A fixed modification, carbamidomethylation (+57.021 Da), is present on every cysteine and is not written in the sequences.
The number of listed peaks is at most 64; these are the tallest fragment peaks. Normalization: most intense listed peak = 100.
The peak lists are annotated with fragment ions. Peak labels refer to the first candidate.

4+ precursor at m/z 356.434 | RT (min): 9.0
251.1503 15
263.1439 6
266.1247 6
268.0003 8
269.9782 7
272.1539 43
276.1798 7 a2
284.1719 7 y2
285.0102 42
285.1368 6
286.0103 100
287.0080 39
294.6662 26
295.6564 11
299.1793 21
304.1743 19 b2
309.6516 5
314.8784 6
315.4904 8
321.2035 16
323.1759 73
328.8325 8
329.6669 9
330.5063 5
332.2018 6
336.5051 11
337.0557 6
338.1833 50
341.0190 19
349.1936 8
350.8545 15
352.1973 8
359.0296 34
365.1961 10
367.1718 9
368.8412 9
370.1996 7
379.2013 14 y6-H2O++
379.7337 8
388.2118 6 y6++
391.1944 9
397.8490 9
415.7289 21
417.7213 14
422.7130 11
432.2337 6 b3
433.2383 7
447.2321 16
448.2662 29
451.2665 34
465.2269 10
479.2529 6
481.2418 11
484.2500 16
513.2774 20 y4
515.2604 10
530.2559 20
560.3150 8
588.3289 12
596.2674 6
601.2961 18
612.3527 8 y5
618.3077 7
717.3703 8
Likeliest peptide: RFQSEYVTQHK (90%)
Modifications: none
Molecular formula: C63H95N19O19
Cleavages seen: 6 of 10
From protein: DnaK family protein (MXAN_5159, Q1D211)
Taxon: Myxococcus xanthus
Order not fixed by the main ion series: R1-F2, S4-E5, T8-Q9, H10-K11
Probable second peptide in the scan: THLEHIYR (3+, m/z 356.86): y2 at 338.1833 | b3 at 352.1973 | y3 at 451.2665 | b4 at 481.2418 | y4 at 588.3289 | y5 at 717.3703

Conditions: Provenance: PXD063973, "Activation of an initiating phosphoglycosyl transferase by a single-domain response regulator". Sample from Myxococcus xanthus DK 1622. Sample conditions: strain: DK1622 background; material: cells. Peptides were produced with trypsin as the protease. The peptide ions were fragmented by HCD; the mass spectrometer was Orbitrap Exploris 480.